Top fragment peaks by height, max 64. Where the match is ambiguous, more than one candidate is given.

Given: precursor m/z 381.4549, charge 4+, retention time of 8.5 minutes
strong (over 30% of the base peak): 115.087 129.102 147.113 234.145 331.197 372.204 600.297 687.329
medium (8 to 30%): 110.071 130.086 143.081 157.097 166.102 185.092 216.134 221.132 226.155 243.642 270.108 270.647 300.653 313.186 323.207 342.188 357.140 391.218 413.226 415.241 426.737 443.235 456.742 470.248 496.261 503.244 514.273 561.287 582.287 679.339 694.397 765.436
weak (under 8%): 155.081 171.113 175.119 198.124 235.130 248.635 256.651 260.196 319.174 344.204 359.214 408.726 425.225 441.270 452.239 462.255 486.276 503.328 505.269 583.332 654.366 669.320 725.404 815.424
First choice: AANRTPPKSPGDPSK (confidence 99%)
Elemental formula: C64H107N21O22
Monoisotopic mass: 1521.7900 Da
Error: +0.4 ppm
Matched intensity: 72%
Bonds covered: 11 of 14
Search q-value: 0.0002
Source protein: Tubulin polymerization-promoting protein (TPPP, O94811)
Position in protein: 10-24
Organism: Homo sapiens
Observed mass: 1521.790 Da
Order not shown by the fragments: N3-R4, G11-D12
Fragment assignments:
* 115.087 = a2
* 129.102 = y1-H2O
* 130.086 = y1-NH3
* 143.081 = b2
* 147.113 = y1
* 155.081 = PG internal
* 157.097 = y3-H2O++
* 166.102 = y3++
* 185.092 = SP internal
* 216.134 = y2-H2O
* 226.155 = PK internal
* 234.145 = y2
* 248.635 = b5-H2O++
* 270.108 = PGD internal
* 300.653 = y6++
* 313.186 = y3-H2O
* 323.207 = PPK internal
* 331.197 = y3
* 342.188 = ANR internal
* 357.140 = SPGD internal
* 413.226 = b4
* 443.235 = ANRT internal
* 456.742 = y9++
* 462.255 = b9++
* 486.276 = a5
* 496.261 = b5-H2O
* 503.244 = y5
* 505.269 = y10++
* 514.273 = b5
* 582.287 = y6-H2O
* 600.297 = y6
* 669.320 = y7-H2O
* 687.329 = y7
* 815.424 = y8

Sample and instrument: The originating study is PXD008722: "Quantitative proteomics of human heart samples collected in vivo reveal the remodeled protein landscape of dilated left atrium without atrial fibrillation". Biological source: Homo sapiens. The sample: material: right atrium biopsy; clinical group: mitral valve regurgitation; fraction: 1. Proteins were cut into peptides with trypsin. Mass spectrometer: Q Exactive. Fragmentation method: HCD.